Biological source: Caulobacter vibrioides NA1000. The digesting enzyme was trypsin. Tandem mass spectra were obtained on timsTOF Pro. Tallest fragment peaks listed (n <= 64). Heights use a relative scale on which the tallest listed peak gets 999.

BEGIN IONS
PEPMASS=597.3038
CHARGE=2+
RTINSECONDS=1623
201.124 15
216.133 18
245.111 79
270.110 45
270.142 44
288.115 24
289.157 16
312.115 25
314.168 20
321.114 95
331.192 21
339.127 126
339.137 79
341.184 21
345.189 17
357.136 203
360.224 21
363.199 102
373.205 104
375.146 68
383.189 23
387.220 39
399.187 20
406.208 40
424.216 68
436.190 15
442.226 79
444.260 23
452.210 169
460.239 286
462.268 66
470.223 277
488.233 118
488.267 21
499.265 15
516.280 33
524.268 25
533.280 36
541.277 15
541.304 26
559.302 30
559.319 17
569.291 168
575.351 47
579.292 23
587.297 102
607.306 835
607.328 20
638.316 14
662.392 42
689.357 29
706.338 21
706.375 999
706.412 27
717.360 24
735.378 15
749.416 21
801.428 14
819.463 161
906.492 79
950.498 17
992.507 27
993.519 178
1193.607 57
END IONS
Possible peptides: {"EASSIVFSKPE": "very strong, 99%"}
Chemical formula: C53H84N12O19 | Mass error: -3.8 ppm | Backbone bonds with an ion: 8 of 10 | Precursor neutral mass: 1192.593 Da | Termini: one end was not made by the enzyme | Stretches of unproven order: E1-A2, P10-E11
Labelled peaks: 201.124 SI internal, 216.133 SK internal, 245.111 y2, 270.110 b3-18, 288.115 b3, 345.189 FSK-18 internal, 357.136 b4-18, 360.224 IVF internal, 363.199 FSK internal, 373.205 y3, 375.146 b4, 387.220 SSIV internal, 442.226 y4-18, 460.239 y4, 462.268 VFSK internal, 470.223 b5-18, 488.233 b5, 488.267 y9-18^2+, 524.268 y10-17^2+, 559.302 a6, 569.291 b6-18, 587.297 b6, 607.306 y5, 689.357 y6-17, 706.375 y6, 819.463 y7, 906.492 y8, 993.519 y9